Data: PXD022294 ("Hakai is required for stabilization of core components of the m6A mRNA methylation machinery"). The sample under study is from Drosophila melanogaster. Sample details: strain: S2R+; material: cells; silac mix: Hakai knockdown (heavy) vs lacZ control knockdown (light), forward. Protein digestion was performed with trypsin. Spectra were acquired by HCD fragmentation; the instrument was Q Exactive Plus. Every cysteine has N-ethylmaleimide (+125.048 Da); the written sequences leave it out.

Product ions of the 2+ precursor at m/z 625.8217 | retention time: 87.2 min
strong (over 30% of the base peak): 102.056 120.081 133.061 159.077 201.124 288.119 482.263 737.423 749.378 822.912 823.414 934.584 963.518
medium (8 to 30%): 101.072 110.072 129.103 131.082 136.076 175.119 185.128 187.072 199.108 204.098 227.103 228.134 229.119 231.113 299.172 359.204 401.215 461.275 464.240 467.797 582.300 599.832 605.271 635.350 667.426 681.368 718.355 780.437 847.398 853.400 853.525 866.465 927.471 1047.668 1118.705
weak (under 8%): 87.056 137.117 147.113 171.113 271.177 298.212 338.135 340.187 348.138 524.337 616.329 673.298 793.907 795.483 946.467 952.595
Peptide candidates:
1) TGEPELYYLR(+10.01) 99%
Cleavages seen: 7 of 9
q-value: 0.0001
Protein's organism: Drosophila melanogaster
Annotated peaks: y1 (185.13); y2 (298.21); y3 (461.28); y5 (737.42); y6 (866.47); y7 (963.52); y7(2+) (482.26); b2 (159.08); b3 (288.12); a2 (131.08); int PEL (340.19); imm E (102.06); imm Y (136.08)